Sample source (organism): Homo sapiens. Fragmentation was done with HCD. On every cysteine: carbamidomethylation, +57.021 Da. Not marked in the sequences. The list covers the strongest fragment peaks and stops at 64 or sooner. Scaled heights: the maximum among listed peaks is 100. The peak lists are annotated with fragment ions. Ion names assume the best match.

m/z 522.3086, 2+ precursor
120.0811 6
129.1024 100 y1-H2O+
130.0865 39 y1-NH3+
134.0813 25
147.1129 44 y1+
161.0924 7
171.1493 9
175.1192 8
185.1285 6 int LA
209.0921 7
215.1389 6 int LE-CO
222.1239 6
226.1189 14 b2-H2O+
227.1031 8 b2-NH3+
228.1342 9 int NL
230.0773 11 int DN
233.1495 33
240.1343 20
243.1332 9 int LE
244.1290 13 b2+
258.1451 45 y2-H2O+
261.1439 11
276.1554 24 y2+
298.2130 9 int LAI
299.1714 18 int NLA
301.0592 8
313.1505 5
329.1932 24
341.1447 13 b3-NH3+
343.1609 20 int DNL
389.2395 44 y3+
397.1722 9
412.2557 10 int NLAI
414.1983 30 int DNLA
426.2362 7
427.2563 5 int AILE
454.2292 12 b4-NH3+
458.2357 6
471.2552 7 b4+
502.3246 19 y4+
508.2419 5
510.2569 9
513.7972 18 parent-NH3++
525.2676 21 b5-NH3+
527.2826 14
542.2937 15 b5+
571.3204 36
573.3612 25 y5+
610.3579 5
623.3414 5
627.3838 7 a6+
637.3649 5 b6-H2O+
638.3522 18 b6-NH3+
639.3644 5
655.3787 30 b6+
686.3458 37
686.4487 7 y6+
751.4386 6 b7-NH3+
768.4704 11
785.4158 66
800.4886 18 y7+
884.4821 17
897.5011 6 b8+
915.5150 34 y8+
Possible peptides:
  KDNLAILEK 0.99
Formula: C46H82N12O15 | Theoretical neutral mass: 1042.6023 Da | Precursor error: +0.4 ppm | Intensity explained: 64% | Cleavages seen: 8 of 8 | Species: Homo sapiens | Order not fixed by the main ion series: none